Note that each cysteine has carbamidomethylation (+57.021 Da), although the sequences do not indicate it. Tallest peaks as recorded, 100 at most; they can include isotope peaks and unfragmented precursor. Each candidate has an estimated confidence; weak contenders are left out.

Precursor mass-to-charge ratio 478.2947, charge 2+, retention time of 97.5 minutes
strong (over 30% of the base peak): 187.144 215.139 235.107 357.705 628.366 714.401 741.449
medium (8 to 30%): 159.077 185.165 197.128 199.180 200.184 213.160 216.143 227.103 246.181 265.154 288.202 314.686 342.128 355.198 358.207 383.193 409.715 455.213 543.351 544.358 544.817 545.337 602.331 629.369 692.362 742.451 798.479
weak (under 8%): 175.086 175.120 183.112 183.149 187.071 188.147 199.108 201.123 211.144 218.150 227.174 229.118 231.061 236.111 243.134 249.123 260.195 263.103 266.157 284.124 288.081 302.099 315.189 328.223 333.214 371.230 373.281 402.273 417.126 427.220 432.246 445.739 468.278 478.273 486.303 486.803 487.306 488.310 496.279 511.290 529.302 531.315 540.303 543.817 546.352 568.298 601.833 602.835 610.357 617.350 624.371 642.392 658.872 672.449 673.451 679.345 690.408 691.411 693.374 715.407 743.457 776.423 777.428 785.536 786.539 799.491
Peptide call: TLIPEGVKV, probability 0.98
PTMs: none | Elemental formula: C44H78N10O13 | Mass error: -0.1 ppm | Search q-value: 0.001 | Protein: Phosphate acyltransferase (plsX, O67186) | Protein positions: 329-337 | Species: Aquifex aeolicus | Order not shown by the fragments: T1-L2, G6-V7, K8-V9
Peak labels: [(187.144, "a2"), (188.147, "a2 13C"), (197.128, "b2-H2O"), (215.139, "b2"), (216.143, "b2 13C"), (246.181, "y2"), (284.124, "int(PEG)"), (314.686, "y6^2+"), (315.189, "y6^2+ 13C"), (328.223, "b3"), (371.230, "y7^2+"), (383.193, "int(PEGV)"), (402.273, "y4"), (511.290, "int(PEGVK)"), (531.315, "y5"), (610.357, "y6-H2O"), (628.366, "y6"), (629.369, "y6 13C"), (741.449, "y7"), (742.451, "y7 13C"), (743.457, "y7 13C2")]

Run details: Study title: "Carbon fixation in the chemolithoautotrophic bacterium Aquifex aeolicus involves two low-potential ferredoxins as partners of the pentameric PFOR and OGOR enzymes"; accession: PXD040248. Origin (species): Aquifex aeolicus. The sample: strain: VF5; material: cells; medium: SME mineral medium with thiosulfate under H2/CO2; time: late exponential phase; extract: total protein extract (5% SDS), S-Trap digestion. Digestion was done with trypsin. Mass spectrometer: Q Exactive. Fragmentation method: HCD.